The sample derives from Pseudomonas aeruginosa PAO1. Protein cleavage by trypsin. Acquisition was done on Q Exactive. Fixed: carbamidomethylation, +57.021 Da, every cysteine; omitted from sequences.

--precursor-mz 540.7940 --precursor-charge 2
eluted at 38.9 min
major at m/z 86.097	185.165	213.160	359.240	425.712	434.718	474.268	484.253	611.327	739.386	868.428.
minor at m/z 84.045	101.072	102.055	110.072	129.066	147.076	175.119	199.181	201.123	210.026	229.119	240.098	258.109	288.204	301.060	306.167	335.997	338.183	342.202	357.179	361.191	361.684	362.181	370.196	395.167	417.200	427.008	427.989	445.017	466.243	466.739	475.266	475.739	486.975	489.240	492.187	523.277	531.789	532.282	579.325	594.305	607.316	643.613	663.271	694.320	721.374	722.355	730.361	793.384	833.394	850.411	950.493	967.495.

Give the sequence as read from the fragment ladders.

The precursor m/z of 540.7940 at charge 2+ translates to a neutral mass of 1079.573 Da.

The y ions, taken from the C-terminus, build up from water plus a proton (19.018):
y1 175.119: +156.101 = R
y2 288.204: +113.085 = L/I
y3 359.240: +71.036 = A
y4 474.268: +115.028 = D
y5 611.327: +137.059 = H
y6 739.386: +128.059 = Q
y7 868.428: +129.042 = E
y8 967.495: +99.067 = V
Between the last y ion and the whole peptide (MH+): 113.09 = L/I

b series read N-terminus first; origin at a proton (1.007):
b2 213.160: +212.153 = a gap (could be L/I + V, in either order)
b3 342.202: +129.042 = E
b5 607.316: +265.114 = a gap (could be H + Q, in either order)
b(n) 793.384: +186.068 = a gap (could be W, or A + D, or E + G, in either order)
Remainder from the last b ion to MH+ minus water: 269.19 = a gap (could be L/I + R, in either order)

Result: LVEQHDALR, 1079.572 Da (calculated). These steps cannot tell L from I.

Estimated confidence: 99%
Peak identities:
  84.045 imm. E-H2O
  86.097 imm. L/I
  101.072 imm. Q
  102.055 imm. E
  110.072 imm. H
  175.119 y1
  185.165 a2
  201.123 int. VE-CO
  213.160 b2
  229.119 int. VE
  240.098 int. EQ-H2O
  258.109 int. EQ
  288.204 y2
  306.167 y5^2+
  342.202 b3
  357.179 int. VEQ
  359.240 y3
  361.191 y6-H2O^2+
  361.684 y6-NH3^2+
  370.196 y6^2+
  395.167 int. EQH
  425.712 y7-H2O^2+
  434.718 y7^2+
  474.268 y4
  475.739 y8-NH3^2+
  484.253 y8^2+
  531.789 p-H2O^2+
  532.282 p-NH3^2+
  579.325 a5
  594.305 y5-NH3
  607.316 b5
  611.327 y5
  721.374 y6-H2O
  739.386 y6
  793.384 b7
  850.411 y7-H2O
  868.428 y7
  967.495 y8